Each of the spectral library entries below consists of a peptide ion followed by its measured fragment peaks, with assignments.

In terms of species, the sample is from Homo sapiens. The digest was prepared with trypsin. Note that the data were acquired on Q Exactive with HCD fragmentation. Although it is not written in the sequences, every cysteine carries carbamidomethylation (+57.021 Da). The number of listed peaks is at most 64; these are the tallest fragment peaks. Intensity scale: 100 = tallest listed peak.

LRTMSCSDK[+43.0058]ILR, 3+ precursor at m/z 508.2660
> 116.017|20
> 120.081|29
> 127.087|38 b2-NH3++
> 129.102|59
> 133.043|60 C(cam) immonium
> 136.076|23
> 142.086|25
> 147.113|12
> 171.113|18
> 175.119|64 y1
> 178.053|49
> 199.180|11
> 210.025|20
> 213.645|15
> 237.123|25
> 237.646|27
> 253.166|11 b2-NH3
> 270.193|12 b2
> 288.203|79 y2
> 290.079|12
> 294.668|13
> 295.160|14 b5++
> 303.673|13
> 352.172|12
> 355.865|12
> 387.218|18
> 401.287|97 y3
> 404.722|12
> 406.203|26
> 457.592|13
> 459.284|27
> 466.249|18
> 476.092|15
> 487.926|15
> 493.931|100
> 502.280|60 b4
> 510.777|37
> 511.297|15
> 529.385|14
> 555.362|50 y4-NH3
> 561.308|28
> 571.302|34 b5-H2O
> 572.388|33 y4
> 589.313|90 b5
> 606.340|20
> 628.830|14
> 644.413|12
> 658.334|24
> 670.387|58 y5-NH3
> 674.354|12
> 682.310|21
> 687.414|34 y5
> 721.346|11 a6
> 731.440|17
> 739.412|13
> 749.340|39 b6
> 757.419|76 y6-NH3
> 773.428|19
> 774.444|41 y6
> 820.503|16
> 836.370|12 b7
> 901.482|14
> 951.404|29 b8
> 968.429|36
Probability: 90%

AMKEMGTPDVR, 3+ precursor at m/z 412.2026
> 86.097|70
> 87.056|5
> 88.040|6 D immonium
> 101.071|10
> 102.055|10 E immonium
> 104.053|16 M immonium
> 110.072|5
> 113.071|4
> 116.071|5
> 120.081|30
> 127.087|33
> 129.102|65
> 130.086|7
> 131.082|5 int. GT-CO
> 136.076|17
> 147.113|9
> 158.093|4 y1-NH3
> 159.077|5 int. GT
> 166.086|7
> 173.128|4
> 175.090|28 a2
> 175.119|23 y1
> 185.165|6
> 189.087|5
> 203.084|8 b2
> 213.087|6 int. PD
> 240.133|5
> 243.637|61 y4++
> 251.102|12
> 258.137|6
> 274.187|100 y2
> 286.150|4
> 303.177|7
> 352.166|6
> 389.216|24 y3
> 393.250|5
> 402.246|5
> 406.199|12 p-H2O+++
> 423.235|20
> 446.208|6 int. KEMG
> 486.267|60 y4
> 497.771|5
> 501.245|5
> 507.755|8 y9-H2O++
> 512.748|7
> 515.215|7
> 516.291|9
> 519.259|6
> 529.244|7
> 536.320|6
> 545.307|15
> 547.254|6
> 551.280|8
> 552.255|5
> 561.817|9
> 581.301|5
> 587.323|12
> 644.336|5 y6
> 648.283|11 b6
> 658.306|9
> 659.295|9
> 664.373|5
> 757.360|6 y7-H2O
> 886.413|6 y8-H2O
Probability: 99%

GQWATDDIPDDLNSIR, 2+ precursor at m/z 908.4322
> 129.102|3
> 130.065|3
> 136.076|2
> 159.092|20 W immonium
> 169.061|4 b2-NH3
> 175.119|5 y1
> 178.053|2
> 185.165|3
> 186.087|17 b2
> 210.025|4
> 213.159|1
> 215.139|2
> 230.130|2 int. WA-CO
> 243.109|2
> 258.124|5 int. WA
> 288.203|2 y2
> 327.145|3
> 332.109|2 int. TDD
> 359.171|2 int. WAT
> 372.166|16 b3
> 375.235|3 y3
> 398.181|1
> 403.145|2 int. ATDD
> 415.208|2 a4
> 426.175|2 b4-NH3
> 443.203|8 b4
> 465.241|2 y8++
> 474.197|2 int. WATD
> 489.280|3 y4
> 516.237|2
> 544.255|3 b5
> 571.213|2
> 572.202|2
> 589.224|3
> 602.361|8 y5
> 684.297|2
> 702.307|3
> 717.387|7 y6
> 739.265|2
> 756.292|3 b7-H2O
> 774.302|2 b7
> 776.362|2
> 806.887|3 y14-H2O++
> 815.885|2 y14++
> 827.759|2
> 832.415|3 y7
> 842.370|2
> 852.357|2
> 859.390|2 a8
> 862.406|2
> 869.376|5 b8-H2O
> 870.368|3 b8-NH3
> 887.386|6 b8
> 899.919|2 p-NH3++
> 912.449|3 y8-NH3
> 929.468|100 y8
> 1042.554|13 y9
> 1157.581|12 y10
> 1240.646|2
> 1272.610|16 y11
> 1373.658|27 y12
> 1426.690|3 y13-H2O
> 1444.693|17 y13
> 1630.778|4 y14
Probability: 99%

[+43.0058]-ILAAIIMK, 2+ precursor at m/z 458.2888
> 69.071|2
> 70.066|1
> 83.086|3
> 84.081|1 K-NH3 immonium
> 86.097|77 L/I immonium
> 89.060|16
> 101.096|24
> 104.053|1 M immonium
> 115.075|1
> 117.091|1
> 120.081|1
> 129.102|100 a1
> 130.086|3 y1-NH3
> 131.107|1
> 133.086|9
> 145.122|14
> 147.112|8 y1
> 157.097|69 b1
> 157.133|2 int. LA-CO
> 175.133|4
> 177.112|10
> 185.128|3 int. LA
> 189.148|41
> 191.128|1
> 195.123|7
> 199.180|22 int. II-CO
> 207.159|3
> 212.040|2
> 225.160|6
> 227.175|12 int. II
> 235.154|3
> 247.190|3
> 253.155|1
> 256.166|12 int. LAA
> 257.058|1
> 270.181|20 b2
> 278.153|14 y2
> 290.044|1
> 298.212|6 int. AII
> 302.045|4
> 341.222|5
> 341.252|5
> 356.090|2
> 369.249|18 int. LAAI
> 380.242|1 y7++
> 382.070|1
> 384.086|43
> 387.206|3
> 391.237|14 y3
> 402.097|15
> 412.255|3 b4
> 435.272|3
> 440.113|7
> 441.307|7
> 454.341|1
> 472.298|1
> 482.333|5
> 500.289|4
> 504.321|8 y4
> 548.354|3
> 575.358|21 y5
> 646.394|73 y6
> 759.478|59 y7
> 769.460|2 b7
Probability: 85%